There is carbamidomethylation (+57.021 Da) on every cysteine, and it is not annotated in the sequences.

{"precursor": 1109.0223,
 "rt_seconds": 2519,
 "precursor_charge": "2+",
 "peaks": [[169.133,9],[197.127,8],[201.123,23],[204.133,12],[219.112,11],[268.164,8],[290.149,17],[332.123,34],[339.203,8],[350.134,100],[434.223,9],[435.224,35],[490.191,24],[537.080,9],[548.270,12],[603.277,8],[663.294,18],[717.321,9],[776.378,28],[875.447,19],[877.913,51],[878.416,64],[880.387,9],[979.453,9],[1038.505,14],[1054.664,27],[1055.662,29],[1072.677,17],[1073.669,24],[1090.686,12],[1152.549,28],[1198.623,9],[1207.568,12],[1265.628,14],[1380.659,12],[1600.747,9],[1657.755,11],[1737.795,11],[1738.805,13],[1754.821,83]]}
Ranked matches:
1. FSDIPGGYDINYVLDNTEGK (99%)
Bond coverage: 14 of 19
Precursor neutral mass: 2216.030 Da
Order taken from the database: F1-D3, G7-Y8, T17-E18, G19-K20
Peak assignments:
ion	m/z
y2	204.133
int IPG	268.164
b3-H2O	332.123
b3	350.134
y4	434.223
int PGGYD	490.191
y5	548.270
int PGGYDI	603.277
y6	663.294
y7	776.378
y8	875.447
y16^2	877.913
y16^2+i	878.416
y9	1038.505
y10	1152.549
y11	1265.628
y12	1380.659
y14	1600.747
y15	1657.755
y16-NH3	1737.795
y16-NH3+i	1738.805
y16	1754.821

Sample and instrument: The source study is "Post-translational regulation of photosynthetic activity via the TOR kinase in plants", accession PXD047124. The sample was obtained from Nicotiana benthamiana. Recorded for this sample: material: leaf. Protease: trypsin. The spectra come from Q Exactive, and fragmentation was by HCD.